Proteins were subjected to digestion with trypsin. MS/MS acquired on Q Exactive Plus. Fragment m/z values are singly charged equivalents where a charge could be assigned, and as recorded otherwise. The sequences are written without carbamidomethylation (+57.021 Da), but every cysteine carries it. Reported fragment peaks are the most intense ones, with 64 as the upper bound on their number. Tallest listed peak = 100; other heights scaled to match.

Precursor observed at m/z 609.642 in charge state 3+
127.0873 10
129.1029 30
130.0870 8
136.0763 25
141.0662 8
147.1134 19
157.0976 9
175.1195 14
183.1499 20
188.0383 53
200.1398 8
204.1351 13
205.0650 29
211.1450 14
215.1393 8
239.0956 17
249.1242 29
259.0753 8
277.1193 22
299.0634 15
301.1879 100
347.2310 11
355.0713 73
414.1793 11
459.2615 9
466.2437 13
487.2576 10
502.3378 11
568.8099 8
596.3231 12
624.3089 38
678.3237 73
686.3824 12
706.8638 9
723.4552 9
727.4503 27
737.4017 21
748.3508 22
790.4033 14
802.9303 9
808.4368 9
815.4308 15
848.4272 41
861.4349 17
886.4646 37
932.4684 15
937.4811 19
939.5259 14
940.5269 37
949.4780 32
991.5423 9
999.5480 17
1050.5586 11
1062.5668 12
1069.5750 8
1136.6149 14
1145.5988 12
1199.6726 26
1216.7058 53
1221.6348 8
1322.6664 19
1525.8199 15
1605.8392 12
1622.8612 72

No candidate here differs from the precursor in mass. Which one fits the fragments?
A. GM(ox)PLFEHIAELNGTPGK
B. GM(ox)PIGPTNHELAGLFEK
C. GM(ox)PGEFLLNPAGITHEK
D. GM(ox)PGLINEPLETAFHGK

Final answer: A, GM(ox)PLFEHIAELNGTPGK. Matching b and y ions: 14 for A, 5 for B, 6 for C and 6 for D.

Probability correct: 99%
Annotation: y3 = 301.1879; y15 = 1622.8612; int(PLFEH) = 624.3089; y9 = 886.4646; y1-H2O = 129.1029; b2 = 205.0650; int(PLFEHI) = 737.4017; y1 = 147.1134; y10 = 999.5480; y8 = 815.4308; y14 = 1525.8199; y11 = 1136.6149; y2 = 204.1351; y7 = 686.3824; y15-NH3 = 1605.8392; int(FEH) = 414.1793; int(PLFE) = 487.2576; y5 = 459.2615; y13++ = 706.8638; y15-H2O++ = 802.9303; y1-NH3 = 130.0870; b2-CH4SO = 141.0662; y11++ = 568.8099